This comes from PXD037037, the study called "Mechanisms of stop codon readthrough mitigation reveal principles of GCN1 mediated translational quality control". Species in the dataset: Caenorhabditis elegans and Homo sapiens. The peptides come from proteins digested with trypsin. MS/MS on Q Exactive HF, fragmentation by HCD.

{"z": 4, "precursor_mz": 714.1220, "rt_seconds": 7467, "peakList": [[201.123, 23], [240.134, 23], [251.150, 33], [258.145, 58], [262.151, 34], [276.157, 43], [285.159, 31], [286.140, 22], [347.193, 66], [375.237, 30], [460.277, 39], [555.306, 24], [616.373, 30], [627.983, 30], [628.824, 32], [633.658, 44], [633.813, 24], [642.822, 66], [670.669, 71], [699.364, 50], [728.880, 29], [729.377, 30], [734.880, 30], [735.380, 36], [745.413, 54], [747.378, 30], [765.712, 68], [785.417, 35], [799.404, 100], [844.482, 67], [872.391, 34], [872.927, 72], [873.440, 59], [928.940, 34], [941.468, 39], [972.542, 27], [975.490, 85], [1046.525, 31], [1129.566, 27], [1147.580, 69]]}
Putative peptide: VFRNETLDATHLAEFHQVEGVIAEK 0.99
Elemental formula: C127H197N35O40
Monoisotopic mass: 2852.4457 Da
Intensity explained: 80%
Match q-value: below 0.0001
From protein: phenylalanine--tRNA ligase (fars-1, Q9GYS8)
Organism: Caenorhabditis elegans
Neutral mass: 2852.459 Da
Order not fixed by the main ion series: V1-T6, L7-D8, E24-K25
Ion assignments: 251.15: int HL | 258.15: y2-H2O | 276.16: y2 | 286.14: int VEG | 347.19: y3 | 460.28: y4 | 555.31: y10²⁺ | 616.37: y6 | 627.98: b16³⁺ | 633.81: b11-H2O²⁺ | 642.82: b11²⁺ | 670.67: b17³⁺ | 699.36: b12²⁺ | 728.88: y13²⁺ | 729.38: b6-H2O | 734.88: b13²⁺ | 735.38: b13²⁺ M+1 | 745.41: y7 | 747.38: b6 | 765.71: b20³⁺ | 785.42: y14²⁺ | 799.40: b14²⁺ | 844.48: y8 | 872.93: b15²⁺ | 941.47: b16²⁺ | 972.54: y9 | 975.49: b8 | 1046.53: b9 | 1129.57: b10-H2O | 1147.58: b10